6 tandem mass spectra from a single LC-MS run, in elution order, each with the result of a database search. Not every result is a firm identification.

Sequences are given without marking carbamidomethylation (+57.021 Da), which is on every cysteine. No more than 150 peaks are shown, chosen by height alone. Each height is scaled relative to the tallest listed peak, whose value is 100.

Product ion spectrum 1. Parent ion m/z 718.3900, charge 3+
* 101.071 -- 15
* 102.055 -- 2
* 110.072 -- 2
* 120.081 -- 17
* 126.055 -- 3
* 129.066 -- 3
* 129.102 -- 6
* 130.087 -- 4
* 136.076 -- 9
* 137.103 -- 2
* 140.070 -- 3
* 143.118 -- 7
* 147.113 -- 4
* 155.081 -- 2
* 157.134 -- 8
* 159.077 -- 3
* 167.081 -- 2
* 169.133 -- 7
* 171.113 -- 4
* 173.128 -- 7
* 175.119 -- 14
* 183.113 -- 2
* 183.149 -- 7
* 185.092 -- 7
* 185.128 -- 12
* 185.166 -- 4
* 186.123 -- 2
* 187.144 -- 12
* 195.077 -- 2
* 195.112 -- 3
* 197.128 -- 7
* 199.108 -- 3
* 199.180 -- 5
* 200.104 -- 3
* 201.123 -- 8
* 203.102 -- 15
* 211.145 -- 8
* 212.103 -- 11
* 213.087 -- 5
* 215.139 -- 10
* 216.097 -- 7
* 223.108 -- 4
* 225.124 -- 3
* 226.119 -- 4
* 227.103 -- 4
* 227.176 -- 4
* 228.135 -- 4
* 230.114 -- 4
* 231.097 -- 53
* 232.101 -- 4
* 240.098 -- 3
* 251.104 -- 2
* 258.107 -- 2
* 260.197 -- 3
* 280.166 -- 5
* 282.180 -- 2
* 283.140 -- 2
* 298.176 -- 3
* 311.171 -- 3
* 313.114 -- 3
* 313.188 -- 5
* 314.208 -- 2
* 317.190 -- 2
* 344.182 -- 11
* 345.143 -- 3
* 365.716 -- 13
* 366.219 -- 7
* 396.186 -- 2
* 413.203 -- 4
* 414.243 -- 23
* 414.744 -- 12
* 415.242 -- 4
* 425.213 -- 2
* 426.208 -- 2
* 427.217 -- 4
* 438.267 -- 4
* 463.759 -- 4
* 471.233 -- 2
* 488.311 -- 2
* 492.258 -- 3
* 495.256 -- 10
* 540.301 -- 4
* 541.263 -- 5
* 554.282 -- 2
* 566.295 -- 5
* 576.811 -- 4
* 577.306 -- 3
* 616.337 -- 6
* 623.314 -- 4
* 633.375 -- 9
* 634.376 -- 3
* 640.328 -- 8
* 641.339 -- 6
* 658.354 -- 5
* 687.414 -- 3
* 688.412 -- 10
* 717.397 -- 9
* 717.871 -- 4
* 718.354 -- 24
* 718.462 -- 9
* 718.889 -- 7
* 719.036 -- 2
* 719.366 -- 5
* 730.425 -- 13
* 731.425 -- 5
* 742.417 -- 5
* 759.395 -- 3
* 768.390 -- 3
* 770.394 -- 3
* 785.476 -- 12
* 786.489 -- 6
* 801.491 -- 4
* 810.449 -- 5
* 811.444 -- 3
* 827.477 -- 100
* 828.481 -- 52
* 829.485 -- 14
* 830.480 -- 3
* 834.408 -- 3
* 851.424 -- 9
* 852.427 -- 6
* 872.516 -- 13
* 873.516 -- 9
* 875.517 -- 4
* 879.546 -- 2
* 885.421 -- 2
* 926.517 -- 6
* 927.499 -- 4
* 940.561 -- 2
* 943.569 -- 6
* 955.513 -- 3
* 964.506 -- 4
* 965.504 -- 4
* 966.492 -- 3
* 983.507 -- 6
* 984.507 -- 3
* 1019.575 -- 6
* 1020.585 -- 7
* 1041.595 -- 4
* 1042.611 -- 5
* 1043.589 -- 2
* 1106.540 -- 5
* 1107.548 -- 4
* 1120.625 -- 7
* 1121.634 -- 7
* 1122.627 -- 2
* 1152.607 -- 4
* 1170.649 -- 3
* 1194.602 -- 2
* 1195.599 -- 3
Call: TELPVTENVQ(+0.98)TIPPPYVVR
ID confidence: 80%
Also possible: TELPVTENVQTIPPPYVVR as its M+1 isotope [20%]
From protein: BRISC and BRCA1-A complex member 1 (BABAM1, Q9NWV8)
Observed mass: 2152.148 Da
Peak labels (best match): [(102.055, "immonium E"), (136.076, "immonium Y"), (175.119, "y1"), (203.102, "a2"), (213.087, "b2-H2O"), (231.097, "b2"), (232.101, "b2 isotope"), (280.166, "internal PVT-H2O"), (298.176, "internal PVT"), (317.190, "y5++"), (344.182, "b3"), (345.143, "internal TEN"), (365.716, "y6++"), (366.219, "y6++ isotope"), (414.243, "y7++"), (414.744, "y7++ isotope"), (415.242, "y7++ 2nd isotope"), (427.217, "internal PVTE"), (540.301, "b5"), (541.263, "internal PVTEN"), (633.375, "y5"), (634.376, "y5 isotope"), (640.328, "internal PVTENV"), (730.425, "y6"), (731.425, "y6 isotope"), (770.394, "b7"), (810.449, "y7-NH3"), (827.477, "y7"), (828.481, "y7 isotope"), (829.485, "y7 2nd isotope"), (940.561, "y8"), (955.513, "a9"), (983.507, "b9"), (984.507, "b9 isotope"), (1170.649, "y10")]

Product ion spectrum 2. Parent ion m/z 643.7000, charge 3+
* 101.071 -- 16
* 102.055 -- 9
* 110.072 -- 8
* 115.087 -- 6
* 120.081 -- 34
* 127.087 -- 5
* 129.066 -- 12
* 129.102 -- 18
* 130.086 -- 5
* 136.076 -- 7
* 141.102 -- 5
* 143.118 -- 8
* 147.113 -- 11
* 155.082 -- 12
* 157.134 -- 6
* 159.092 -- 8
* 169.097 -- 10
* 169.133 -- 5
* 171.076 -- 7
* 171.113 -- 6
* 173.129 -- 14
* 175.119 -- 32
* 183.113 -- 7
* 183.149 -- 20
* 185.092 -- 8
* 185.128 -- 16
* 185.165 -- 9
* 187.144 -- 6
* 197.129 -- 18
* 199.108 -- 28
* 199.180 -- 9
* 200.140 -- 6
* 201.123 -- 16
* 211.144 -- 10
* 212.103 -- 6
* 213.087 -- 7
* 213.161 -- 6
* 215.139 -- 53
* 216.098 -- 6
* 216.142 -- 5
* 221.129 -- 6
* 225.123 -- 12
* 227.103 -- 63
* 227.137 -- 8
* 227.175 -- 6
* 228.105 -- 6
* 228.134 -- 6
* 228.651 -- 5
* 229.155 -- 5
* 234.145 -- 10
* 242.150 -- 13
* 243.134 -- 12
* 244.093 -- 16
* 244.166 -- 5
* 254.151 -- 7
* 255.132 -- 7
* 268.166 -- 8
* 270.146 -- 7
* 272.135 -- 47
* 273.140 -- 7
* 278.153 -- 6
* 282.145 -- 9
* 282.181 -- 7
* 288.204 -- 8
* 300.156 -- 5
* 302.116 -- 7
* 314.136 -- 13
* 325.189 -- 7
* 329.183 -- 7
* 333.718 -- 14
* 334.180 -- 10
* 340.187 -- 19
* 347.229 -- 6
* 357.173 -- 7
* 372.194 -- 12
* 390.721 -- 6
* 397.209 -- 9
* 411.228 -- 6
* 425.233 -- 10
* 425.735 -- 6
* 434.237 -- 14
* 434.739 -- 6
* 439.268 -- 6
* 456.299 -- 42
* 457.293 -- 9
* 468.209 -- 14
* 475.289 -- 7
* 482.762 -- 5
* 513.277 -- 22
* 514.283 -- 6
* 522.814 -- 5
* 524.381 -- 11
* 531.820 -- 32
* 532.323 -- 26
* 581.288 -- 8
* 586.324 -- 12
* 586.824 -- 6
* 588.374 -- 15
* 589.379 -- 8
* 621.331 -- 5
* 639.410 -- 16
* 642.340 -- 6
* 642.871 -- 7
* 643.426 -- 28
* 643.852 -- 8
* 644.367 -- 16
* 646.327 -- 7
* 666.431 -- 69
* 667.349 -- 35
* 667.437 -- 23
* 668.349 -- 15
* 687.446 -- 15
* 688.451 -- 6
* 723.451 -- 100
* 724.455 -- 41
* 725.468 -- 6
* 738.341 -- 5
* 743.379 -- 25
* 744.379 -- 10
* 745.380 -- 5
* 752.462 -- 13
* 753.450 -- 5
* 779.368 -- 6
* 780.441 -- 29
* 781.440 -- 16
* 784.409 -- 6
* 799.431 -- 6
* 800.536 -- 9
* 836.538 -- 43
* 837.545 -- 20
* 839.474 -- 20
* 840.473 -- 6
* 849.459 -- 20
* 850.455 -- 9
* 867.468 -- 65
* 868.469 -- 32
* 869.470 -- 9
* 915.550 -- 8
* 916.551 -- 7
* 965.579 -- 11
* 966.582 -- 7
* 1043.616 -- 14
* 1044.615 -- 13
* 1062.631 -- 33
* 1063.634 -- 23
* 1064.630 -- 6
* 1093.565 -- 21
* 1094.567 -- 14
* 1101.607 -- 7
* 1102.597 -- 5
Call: RN(+0.98)ALGPGLSPELGPLPALR
ID confidence: 99%
From protein: Leucine-rich repeat-containing protein 47 (LRRC47, Q8N1G4)
Observed mass: 1928.078 Da
Residues the ladder does not order: R1-N2, A3-G5, P6-G7, P14-L15, P16-A17
Peak labels: [(102.055, "immonium E"), (127.087, "internal GP-CO"), (141.102, "internal PA-CO"), (143.118, "internal LG-CO"), (155.082, "internal GP"), (157.134, "internal AL-CO"), (169.097, "internal PA"), (171.113, "internal LG"), (173.129, "internal LS-CO"), (175.119, "y1"), (183.113, "internal LS-H2O"), (183.149, "internal PL-CO"), (185.092, "internal SP"), (185.128, "internal AL"), (199.108, "internal PE-CO"), (201.123, "internal LS"), (211.144, "internal PL"), (212.103, "internal GPG"), (215.139, "internal EL-CO"), (216.142, "internal EL-CO isotope"), (225.123, "internal EL-H2O"), (227.103, "internal PE"), (228.105, "internal PE isotope"), (228.651, "y4++"), (242.150, "internal ALG"), (243.134, "internal EL"), (268.166, "internal LGP"), (272.135, "b2"), (273.140, "b2 isotope"), (282.181, "internal LPA"), (288.204, "y2"), (300.156, "internal N(+0.98)AL"), (314.136, "internal SPE"), (325.189, "internal LGPG"), (333.718, "y6++"), (334.180, "b7++"), (340.187, "internal PEL"), (390.721, "b8++"), (397.209, "internal PELG"), (425.233, "b9-H2O++"), (425.735, "b9-H2O++ isotope"), (434.237, "b9++"), (434.739, "b9++ isotope"), (439.268, "y4-NH3"), (482.762, "b10++"), (513.277, "b5"), (514.283, "b5 isotope"), (522.814, "y10-H2O++"), (531.820, "y10++"), (532.323, "y10++ isotope"), (666.431, "y6"), (667.349, "b7"), (667.437, "y6 isotope"), (668.349, "b7 isotope"), (723.451, "y7"), (724.455, "y7 isotope"), (780.441, "b8"), (781.440, "b8 isotope"), (836.538, "y8"), (837.545, "y8 isotope"), (839.474, "a9"), (840.473, "a9 isotope"), (849.459, "b9-H2O"), (867.468, "b9"), (868.469, "b9 isotope"), (869.470, "b9 2nd isotope"), (965.579, "y9"), (966.582, "y9 isotope"), (1062.631, "y10"), (1063.634, "y10 isotope"), (1064.630, "y10 2nd isotope"), (1093.565, "b11"), (1094.567, "b11 isotope")]

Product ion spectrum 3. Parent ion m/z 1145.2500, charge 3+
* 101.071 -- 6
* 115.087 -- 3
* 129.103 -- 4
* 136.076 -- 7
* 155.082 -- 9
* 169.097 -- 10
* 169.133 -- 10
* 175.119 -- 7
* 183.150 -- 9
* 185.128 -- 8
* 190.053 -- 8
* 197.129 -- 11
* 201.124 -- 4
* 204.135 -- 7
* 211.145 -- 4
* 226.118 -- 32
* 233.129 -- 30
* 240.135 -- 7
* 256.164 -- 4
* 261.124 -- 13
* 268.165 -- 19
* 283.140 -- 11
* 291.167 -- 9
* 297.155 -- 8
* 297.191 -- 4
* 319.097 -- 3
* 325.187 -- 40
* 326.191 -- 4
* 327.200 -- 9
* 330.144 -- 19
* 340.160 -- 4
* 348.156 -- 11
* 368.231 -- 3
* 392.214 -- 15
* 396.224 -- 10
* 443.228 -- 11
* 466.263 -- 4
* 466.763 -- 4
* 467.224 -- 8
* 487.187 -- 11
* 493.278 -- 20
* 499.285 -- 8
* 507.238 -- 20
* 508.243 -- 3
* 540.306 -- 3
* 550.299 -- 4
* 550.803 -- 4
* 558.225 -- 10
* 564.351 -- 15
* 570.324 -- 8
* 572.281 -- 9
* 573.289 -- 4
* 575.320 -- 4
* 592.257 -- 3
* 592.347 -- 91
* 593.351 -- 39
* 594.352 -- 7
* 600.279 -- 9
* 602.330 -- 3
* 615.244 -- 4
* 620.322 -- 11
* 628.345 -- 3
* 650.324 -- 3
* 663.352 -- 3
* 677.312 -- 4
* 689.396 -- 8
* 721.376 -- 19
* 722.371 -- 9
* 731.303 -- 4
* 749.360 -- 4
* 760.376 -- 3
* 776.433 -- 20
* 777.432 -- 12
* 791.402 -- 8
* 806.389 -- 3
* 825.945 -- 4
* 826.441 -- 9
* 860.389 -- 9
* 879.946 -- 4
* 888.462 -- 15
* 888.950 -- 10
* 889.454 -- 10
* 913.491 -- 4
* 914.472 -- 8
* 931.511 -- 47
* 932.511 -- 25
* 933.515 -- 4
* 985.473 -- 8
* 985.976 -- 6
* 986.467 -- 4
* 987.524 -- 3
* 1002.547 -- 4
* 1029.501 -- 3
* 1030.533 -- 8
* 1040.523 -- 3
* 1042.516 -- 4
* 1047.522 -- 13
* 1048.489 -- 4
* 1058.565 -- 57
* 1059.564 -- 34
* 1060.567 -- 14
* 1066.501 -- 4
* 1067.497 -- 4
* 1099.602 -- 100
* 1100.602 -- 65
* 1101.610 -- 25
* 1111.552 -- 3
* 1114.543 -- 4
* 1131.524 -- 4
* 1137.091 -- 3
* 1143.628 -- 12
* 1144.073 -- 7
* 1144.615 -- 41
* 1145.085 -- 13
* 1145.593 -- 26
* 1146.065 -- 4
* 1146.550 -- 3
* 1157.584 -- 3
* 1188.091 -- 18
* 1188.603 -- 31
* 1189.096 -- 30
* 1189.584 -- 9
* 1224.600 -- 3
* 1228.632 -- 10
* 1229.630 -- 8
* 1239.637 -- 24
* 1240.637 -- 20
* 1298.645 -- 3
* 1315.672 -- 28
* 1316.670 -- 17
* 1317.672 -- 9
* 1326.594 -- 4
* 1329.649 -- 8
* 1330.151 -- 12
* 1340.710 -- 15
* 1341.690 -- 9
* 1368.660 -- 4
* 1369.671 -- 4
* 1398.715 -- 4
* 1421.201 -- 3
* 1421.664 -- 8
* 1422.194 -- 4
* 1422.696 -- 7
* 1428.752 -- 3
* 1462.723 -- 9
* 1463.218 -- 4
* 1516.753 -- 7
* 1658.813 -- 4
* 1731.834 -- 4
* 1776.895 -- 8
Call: PVAPQVPSPGGAPGQGPYPYSLSEPAPLTLDTSGK as its M+1 isotope
ID confidence: 65%
Also possible: PVAPQVPSPGGAPGQ(+0.98)GPYPYSLSEPAPLTLDTSGK [25%]
Observed mass: 3432.728 Da (M+1 peak)
Peak labels (best match): [(101.071, "immonium Q"), (129.103, "y1-H2O"), (136.076, "immonium Y"), (155.082, "internal PG"), (169.097, "internal AP"), (169.133, "a2"), (183.150, "internal PL-CO"), (197.129, "b2"), (201.124, "internal SL"), (204.135, "y2"), (211.145, "internal PL"), (226.118, "internal PQ"), (233.129, "internal PY-CO"), (261.124, "internal PY"), (268.165, "b3"), (283.140, "internal PGQ"), (291.167, "y3"), (297.155, "internal APQ"), (325.187, "internal PQV"), (326.191, "internal PQV isotope"), (330.144, "internal PYS-H2O"), (340.160, "internal PGQG"), (348.156, "internal PYS"), (392.214, "y4"), (396.224, "internal VAPQ"), (466.263, "y9++"), (466.763, "y9++ isotope"), (467.224, "internal PSPGGA"), (493.278, "b5"), (507.238, "y5"), (508.243, "y5 isotope"), (540.306, "internal PLTLD"), (550.299, "y11++"), (550.803, "y11++ isotope"), (564.351, "a6"), (575.320, "b6-NH3"), (592.347, "b6"), (593.351, "b6 isotope"), (594.352, "b6 2nd isotope"), (600.279, "internal PGQGPY"), (620.322, "y6"), (677.312, "internal PYSLSE"), (689.396, "b7"), (721.376, "y7"), (776.433, "b8"), (777.432, "b8 isotope"), (879.946, "y17-NH3++"), (888.462, "y17++"), (913.491, "b10-NH3"), (914.472, "y9-NH3"), (931.511, "y9"), (932.511, "y9 isotope"), (933.515, "y9 2nd isotope"), (987.524, "b11"), (1002.547, "y10"), (1058.565, "b12"), (1059.564, "b12 isotope"), (1060.567, "b12 2nd isotope"), (1099.602, "y11"), (1100.602, "y11 isotope"), (1101.610, "y11 2nd isotope"), (1188.091, "y23++"), (1188.603, "y23++ isotope"), (1189.096, "y23++ 2nd isotope"), (1228.632, "y12"), (1229.630, "y12 isotope"), (1298.645, "y13-NH3"), (1315.672, "y13"), (1316.670, "y13 isotope"), (1317.672, "y13 2nd isotope"), (1340.710, "b15"), (1421.201, "y29++"), (1428.752, "y14")]

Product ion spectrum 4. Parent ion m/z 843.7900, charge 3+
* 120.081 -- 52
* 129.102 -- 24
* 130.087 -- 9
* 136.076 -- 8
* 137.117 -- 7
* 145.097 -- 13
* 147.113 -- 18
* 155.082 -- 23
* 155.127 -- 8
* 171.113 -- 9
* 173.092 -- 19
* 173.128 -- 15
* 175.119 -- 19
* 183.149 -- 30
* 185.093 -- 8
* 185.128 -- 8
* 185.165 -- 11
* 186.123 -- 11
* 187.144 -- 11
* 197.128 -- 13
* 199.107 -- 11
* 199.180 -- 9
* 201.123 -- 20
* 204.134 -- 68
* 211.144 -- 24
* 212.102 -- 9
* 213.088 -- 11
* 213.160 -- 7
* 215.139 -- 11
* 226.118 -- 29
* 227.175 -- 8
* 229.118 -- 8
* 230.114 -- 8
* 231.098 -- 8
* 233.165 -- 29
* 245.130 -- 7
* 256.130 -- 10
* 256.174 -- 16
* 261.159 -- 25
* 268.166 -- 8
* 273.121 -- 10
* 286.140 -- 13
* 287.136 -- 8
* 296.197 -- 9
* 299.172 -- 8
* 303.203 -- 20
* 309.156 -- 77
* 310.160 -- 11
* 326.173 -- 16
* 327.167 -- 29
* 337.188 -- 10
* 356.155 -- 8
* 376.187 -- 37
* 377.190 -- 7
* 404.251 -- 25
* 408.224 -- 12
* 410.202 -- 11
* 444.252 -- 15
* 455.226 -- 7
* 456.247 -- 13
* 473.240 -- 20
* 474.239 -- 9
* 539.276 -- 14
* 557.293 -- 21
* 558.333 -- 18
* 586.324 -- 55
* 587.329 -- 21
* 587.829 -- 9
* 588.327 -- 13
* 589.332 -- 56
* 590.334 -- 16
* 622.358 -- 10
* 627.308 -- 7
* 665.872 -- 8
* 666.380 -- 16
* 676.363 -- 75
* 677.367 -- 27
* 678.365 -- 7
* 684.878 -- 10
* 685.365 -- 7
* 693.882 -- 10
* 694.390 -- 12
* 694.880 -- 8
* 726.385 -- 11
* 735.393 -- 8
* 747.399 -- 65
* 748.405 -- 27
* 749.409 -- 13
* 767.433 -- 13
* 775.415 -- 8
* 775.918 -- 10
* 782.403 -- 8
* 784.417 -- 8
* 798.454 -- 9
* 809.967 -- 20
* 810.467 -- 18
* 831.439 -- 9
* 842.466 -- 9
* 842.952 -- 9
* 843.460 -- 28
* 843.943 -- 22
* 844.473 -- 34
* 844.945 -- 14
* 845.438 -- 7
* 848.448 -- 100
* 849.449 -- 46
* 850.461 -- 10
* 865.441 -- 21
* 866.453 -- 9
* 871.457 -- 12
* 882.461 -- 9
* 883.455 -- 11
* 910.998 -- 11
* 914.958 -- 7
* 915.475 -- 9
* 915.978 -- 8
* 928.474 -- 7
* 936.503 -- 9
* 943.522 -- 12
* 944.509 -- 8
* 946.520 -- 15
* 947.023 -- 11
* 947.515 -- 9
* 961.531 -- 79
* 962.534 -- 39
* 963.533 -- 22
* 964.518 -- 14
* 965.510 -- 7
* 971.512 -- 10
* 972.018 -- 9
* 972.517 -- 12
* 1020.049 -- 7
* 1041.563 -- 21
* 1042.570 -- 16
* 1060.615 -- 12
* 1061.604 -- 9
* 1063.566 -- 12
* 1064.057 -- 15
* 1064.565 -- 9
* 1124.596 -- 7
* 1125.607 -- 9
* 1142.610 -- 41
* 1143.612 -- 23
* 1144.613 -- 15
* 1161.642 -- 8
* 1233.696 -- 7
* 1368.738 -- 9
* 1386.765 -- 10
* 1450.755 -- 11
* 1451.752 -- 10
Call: FLDPLPTSGITPGATVLTASGQTVGK as its M+1 isotope
ID confidence: 90%
From protein: Iron-sulfur cluster assembly factor IBA57, mitochondrial (IBA57, Q5T440)
Observed mass: 2528.348 Da (M+1 peak)
Residues the ladder does not order: F1-L2, P6-T7, P12-A14, T15-V16, G21-Q22
Peak labels: [(120.081, "immonium F"), (129.102, "y1-H2O"), (130.087, "y1-NH3"), (145.097, "internal AT-CO"), (147.113, "y1"), (155.082, "internal PG"), (171.113, "internal GI"), (173.092, "internal AT"), (173.128, "internal TV-CO"), (183.149, "internal PL-CO"), (185.093, "internal DP-CO"), (185.165, "internal VL-CO"), (186.123, "y2-H2O"), (187.144, "internal IT-CO"), (197.128, "internal IT-H2O"), (199.107, "internal PT"), (201.123, "internal TV"), (204.134, "y2"), (211.144, "internal PL"), (212.102, "internal QT-H2O"), (213.088, "internal DP"), (213.160, "internal VL"), (215.139, "internal IT"), (226.118, "internal PGA"), (229.118, "internal LD"), (230.114, "internal QT"), (233.165, "a2"), (256.130, "internal TPG"), (261.159, "b2"), (273.121, "internal SGQ"), (286.140, "internal PTS"), (287.136, "internal GQT"), (303.203, "y3"), (326.173, "internal LDP"), (327.167, "internal TPGA"), (376.187, "b3"), (377.190, "b3 isotope"), (404.251, "y4"), (455.226, "b4-H2O"), (456.247, "internal PTSGI"), (473.240, "b4"), (474.239, "b4 isotope"), (557.293, "internal PTSGIT"), (558.333, "a5"), (586.324, "b5"), (587.329, "b5 isotope"), (588.327, "b5 2nd isotope"), (589.332, "y6"), (590.334, "y6 isotope"), (676.363, "y7"), (677.367, "y7 isotope"), (678.365, "y7 2nd isotope"), (684.878, "y15-H2O++"), (685.365, "y15-NH3++"), (693.882, "y15++"), (747.399, "y8"), (748.405, "y8 isotope"), (749.409, "y8 2nd isotope"), (784.417, "b7"), (843.460, "precursor+++"), (848.448, "y9"), (849.449, "y9 isotope"), (871.457, "b8"), (928.474, "b9"), (943.522, "y10-H2O"), (944.509, "y10-NH3"), (961.531, "y10"), (962.534, "y10 isotope"), (963.533, "y10 2nd isotope"), (1020.049, "y22-NH3++"), (1041.563, "b10"), (1042.570, "b10 isotope"), (1124.596, "b11-H2O"), (1125.607, "y24-H2O++"), (1142.610, "b11"), (1143.612, "b11 isotope"), (1144.613, "b11 2nd isotope"), (1161.642, "y12"), (1368.738, "y15-H2O"), (1386.765, "y15"), (1450.755, "b15-H2O"), (1451.752, "b15-H2O isotope")]

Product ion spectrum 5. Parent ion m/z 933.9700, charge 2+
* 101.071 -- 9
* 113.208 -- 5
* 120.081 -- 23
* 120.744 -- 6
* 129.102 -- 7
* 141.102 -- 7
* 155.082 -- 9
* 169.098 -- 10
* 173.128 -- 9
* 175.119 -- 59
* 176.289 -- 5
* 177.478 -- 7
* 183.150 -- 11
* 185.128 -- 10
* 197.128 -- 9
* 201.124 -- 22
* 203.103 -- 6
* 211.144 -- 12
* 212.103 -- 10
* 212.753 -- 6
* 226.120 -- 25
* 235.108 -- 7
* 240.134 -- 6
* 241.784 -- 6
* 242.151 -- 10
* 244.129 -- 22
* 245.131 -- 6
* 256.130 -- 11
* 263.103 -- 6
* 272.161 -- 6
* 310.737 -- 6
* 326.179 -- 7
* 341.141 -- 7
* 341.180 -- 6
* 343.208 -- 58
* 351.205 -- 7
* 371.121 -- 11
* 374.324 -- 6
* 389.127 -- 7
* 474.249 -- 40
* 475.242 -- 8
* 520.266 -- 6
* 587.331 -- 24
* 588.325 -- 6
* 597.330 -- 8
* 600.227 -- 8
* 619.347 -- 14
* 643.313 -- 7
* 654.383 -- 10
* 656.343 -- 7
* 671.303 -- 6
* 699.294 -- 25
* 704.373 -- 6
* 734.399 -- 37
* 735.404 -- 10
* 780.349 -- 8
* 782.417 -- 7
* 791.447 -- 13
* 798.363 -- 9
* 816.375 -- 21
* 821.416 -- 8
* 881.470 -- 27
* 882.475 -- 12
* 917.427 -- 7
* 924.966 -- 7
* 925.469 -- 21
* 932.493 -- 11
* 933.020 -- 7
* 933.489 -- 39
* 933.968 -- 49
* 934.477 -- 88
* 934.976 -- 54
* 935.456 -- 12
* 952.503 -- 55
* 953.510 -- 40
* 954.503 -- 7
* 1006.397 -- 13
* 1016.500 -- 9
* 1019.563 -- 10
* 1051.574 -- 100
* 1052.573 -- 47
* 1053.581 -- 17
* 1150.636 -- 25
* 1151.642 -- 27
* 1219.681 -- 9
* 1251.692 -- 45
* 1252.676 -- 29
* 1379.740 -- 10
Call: VN(+0.98)GSEQTVVAFFIMPAR
ID confidence: 99%
From protein: Glycogen [starch] synthase, muscle (GYS1, P13807)
Observed mass: 1865.925 Da
Residues the ladder does not order: V1-E5, P15-A16
Peak labels: [(101.071, "immonium Q"), (120.081, "immonium F"), (141.102, "internal PA-CO"), (169.098, "internal PA"), (173.128, "internal TV-CO"), (175.119, "y1"), (201.124, "internal TV"), (244.129, "a3"), (245.131, "internal IM"), (326.179, "y3-NH3"), (341.141, "b4-H2O"), (343.208, "y3"), (389.127, "internal N(+0.98)GSE"), (474.249, "y4"), (587.331, "y5"), (699.294, "b7-H2O"), (734.399, "y6"), (735.404, "y6 isotope"), (798.363, "b8-H2O"), (816.375, "b8"), (881.470, "y7"), (882.475, "y7 isotope"), (924.966, "precursor-H2O++"), (925.469, "precursor-NH3++"), (933.968, "precursor++"), (934.477, "precursor++ isotope"), (934.976, "precursor++ 2nd isotope"), (952.503, "y8"), (953.510, "y8 isotope"), (1051.574, "y9"), (1052.573, "y9 isotope"), (1053.581, "y9 2nd isotope"), (1150.636, "y10"), (1151.642, "y10 isotope"), (1251.692, "y11"), (1379.740, "y12")]

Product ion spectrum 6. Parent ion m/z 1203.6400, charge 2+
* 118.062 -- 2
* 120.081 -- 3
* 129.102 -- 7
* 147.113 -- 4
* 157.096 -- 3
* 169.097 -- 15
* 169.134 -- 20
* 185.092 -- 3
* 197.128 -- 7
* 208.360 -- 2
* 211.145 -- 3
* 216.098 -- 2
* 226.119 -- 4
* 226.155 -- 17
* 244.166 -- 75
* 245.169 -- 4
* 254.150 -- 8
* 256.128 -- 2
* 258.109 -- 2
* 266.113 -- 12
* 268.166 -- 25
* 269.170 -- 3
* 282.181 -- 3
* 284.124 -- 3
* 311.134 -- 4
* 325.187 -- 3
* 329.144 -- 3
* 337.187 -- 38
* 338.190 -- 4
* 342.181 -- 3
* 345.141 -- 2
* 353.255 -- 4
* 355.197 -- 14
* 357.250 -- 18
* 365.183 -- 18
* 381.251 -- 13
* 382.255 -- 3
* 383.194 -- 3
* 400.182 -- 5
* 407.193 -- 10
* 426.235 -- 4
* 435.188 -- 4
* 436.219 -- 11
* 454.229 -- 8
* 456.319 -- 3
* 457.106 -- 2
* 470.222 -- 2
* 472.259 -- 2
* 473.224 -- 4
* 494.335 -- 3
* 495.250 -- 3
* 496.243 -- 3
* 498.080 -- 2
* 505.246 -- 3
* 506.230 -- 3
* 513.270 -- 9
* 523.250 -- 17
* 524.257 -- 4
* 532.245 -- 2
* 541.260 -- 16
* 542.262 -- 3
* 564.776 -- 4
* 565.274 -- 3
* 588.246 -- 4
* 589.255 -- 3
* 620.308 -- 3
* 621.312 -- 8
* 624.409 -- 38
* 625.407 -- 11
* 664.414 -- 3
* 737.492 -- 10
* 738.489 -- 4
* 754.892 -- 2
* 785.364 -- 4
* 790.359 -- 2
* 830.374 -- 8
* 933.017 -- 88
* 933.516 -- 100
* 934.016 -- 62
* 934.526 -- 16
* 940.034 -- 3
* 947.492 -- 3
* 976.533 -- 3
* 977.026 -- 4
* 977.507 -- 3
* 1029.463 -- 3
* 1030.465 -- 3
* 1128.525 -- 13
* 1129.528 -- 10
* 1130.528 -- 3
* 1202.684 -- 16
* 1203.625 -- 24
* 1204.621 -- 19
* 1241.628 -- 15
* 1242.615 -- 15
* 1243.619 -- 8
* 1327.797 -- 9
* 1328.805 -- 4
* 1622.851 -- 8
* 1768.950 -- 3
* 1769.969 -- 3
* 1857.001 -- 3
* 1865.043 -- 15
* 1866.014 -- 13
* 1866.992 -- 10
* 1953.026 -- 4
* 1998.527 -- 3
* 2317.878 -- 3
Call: EGPVASPPFMDLEQAVLPAVIPK as its M+1 isotope
ID confidence: 85%
From protein: Serine/threonine-protein kinase WNK1 (WNK1, Q9H4A3)
Observed mass: 2405.265 Da (M+1 peak)
Residues the ladder does not order: E1-P3, P7-V16, P18-A19
Peak labels: [(120.081, "immonium F"), (129.102, "y1-H2O"), (147.113, "y1"), (157.096, "internal SP-CO"), (169.097, "internal PA"), (169.134, "internal PV-CO"), (185.092, "internal SP"), (197.128, "internal PV"), (211.145, "internal LP"), (226.155, "y2-H2O"), (244.166, "y2"), (245.169, "y2 isotope"), (254.150, "internal GPV"), (256.128, "a3"), (258.109, "internal EQ"), (266.113, "b3-H2O"), (268.166, "internal PVA"), (269.170, "internal PVA isotope"), (282.181, "internal LPA"), (284.124, "b3"), (311.134, "internal EQA-H2O"), (325.187, "internal GPVA"), (329.144, "internal EQA"), (342.181, "internal PPF"), (355.197, "a4"), (357.250, "y3"), (365.183, "b4-H2O"), (381.251, "internal AVLP"), (382.255, "internal AVLP isotope"), (383.194, "b4"), (426.235, "a5"), (436.219, "b5-H2O"), (454.229, "b5"), (456.319, "y4"), (473.224, "internal PPFM"), (513.270, "a6"), (523.250, "b6-H2O"), (524.257, "b6-H2O isotope"), (541.260, "b6"), (542.262, "b6 isotope"), (588.246, "internal PPFMD"), (620.308, "b7-H2O"), (621.312, "b7-H2O isotope"), (624.409, "y6"), (625.407, "y6 isotope"), (737.492, "y7"), (738.489, "y7 isotope"), (933.017, "y17++"), (933.516, "y17++ isotope"), (934.016, "y17++ 2nd isotope"), (934.526, "y17++ 3rd isotope"), (976.533, "y18++"), (977.026, "y18++ isotope")]

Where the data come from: Origin (species): Homo sapiens. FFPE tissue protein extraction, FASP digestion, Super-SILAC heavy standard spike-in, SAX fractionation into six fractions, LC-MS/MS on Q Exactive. Conditions of this sample: material: prostate tissue, formalin-fixed paraffin-embedded; method: Super-SILAC spike-in standard, SAX fractionation, Q Exactive; extract: whole cell protein extract, FASP digest. Enzyme used for proteolysis: trypsin. Spectra were acquired by HCD fragmentation.